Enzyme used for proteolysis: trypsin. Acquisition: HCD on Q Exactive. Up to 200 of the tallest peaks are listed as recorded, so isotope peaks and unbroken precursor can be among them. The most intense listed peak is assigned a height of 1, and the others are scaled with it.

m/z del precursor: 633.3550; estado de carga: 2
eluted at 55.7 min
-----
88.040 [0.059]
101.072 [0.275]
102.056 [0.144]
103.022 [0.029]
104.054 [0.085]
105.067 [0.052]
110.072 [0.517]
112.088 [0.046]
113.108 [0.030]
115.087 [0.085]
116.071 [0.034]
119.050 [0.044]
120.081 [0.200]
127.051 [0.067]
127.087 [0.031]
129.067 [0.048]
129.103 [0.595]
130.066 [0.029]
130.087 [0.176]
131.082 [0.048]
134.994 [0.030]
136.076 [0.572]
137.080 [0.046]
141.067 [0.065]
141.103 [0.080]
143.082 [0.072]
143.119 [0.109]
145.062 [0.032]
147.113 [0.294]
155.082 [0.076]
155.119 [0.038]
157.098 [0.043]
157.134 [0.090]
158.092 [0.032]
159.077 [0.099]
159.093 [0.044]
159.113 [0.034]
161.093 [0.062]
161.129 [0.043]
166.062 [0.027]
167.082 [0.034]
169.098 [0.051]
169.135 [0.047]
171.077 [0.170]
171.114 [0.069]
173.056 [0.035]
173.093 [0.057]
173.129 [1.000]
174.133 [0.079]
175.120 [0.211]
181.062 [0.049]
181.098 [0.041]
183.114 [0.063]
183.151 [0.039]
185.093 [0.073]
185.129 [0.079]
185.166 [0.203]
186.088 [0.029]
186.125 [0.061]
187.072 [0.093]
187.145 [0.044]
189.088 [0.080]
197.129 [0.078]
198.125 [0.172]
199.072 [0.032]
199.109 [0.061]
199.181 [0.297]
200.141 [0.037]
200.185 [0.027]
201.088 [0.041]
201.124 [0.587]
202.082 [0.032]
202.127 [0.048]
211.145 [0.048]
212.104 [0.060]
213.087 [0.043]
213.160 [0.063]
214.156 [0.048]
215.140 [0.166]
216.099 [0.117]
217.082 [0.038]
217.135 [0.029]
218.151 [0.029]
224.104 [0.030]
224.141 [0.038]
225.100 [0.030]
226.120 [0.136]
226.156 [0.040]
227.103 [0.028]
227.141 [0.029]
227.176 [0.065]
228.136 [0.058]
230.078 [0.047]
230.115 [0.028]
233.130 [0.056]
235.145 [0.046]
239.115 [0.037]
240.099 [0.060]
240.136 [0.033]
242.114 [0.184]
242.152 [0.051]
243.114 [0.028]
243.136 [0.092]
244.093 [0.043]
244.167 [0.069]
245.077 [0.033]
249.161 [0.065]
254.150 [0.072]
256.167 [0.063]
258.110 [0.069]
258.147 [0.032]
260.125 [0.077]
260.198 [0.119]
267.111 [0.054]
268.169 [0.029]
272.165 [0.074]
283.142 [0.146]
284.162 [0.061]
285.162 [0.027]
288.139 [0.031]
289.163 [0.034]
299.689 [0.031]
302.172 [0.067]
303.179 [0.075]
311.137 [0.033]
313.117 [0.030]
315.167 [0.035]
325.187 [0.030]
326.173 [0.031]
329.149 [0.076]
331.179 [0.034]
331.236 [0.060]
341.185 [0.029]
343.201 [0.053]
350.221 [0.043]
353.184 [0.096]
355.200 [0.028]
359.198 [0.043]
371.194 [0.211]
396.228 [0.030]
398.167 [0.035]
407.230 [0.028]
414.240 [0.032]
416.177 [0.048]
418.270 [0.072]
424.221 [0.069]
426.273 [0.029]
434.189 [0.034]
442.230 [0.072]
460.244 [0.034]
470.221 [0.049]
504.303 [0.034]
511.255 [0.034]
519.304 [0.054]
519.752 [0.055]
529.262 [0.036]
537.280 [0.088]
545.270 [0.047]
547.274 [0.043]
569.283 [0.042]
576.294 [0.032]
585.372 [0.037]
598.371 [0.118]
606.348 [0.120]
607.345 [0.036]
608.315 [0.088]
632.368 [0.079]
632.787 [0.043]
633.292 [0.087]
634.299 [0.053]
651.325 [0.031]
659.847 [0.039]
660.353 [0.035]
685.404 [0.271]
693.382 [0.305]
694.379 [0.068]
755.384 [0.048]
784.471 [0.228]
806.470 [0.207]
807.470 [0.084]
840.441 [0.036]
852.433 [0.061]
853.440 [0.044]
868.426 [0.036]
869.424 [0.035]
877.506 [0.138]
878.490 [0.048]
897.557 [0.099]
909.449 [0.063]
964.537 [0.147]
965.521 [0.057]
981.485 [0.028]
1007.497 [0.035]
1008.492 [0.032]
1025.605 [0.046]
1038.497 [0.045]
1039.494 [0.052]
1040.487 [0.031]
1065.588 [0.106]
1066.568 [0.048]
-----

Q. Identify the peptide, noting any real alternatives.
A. SLTSALSSTSALK [near certain, 99%]

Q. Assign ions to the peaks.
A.
129.10: y1-H2O
130.09: y1-NH3
147.11: y1
173.13: a2
174.13: a2 iso1
183.11: b2-H2O
201.12: b2
202.13: b2 iso1
242.11: internal-TSA-H2O
260.13: internal-TSA
260.20: y2
284.16: b3-H2O
285.16: b3-H2O iso1
302.17: b3
331.24: y3
371.19: b4-H2O
418.27: y4
442.23: b5-H2O
460.24: b5
606.35: y6
693.38: y7
694.38: y7 iso1
806.47: y8
807.47: y8 iso1
877.51: y9
964.54: y10
1065.59: y11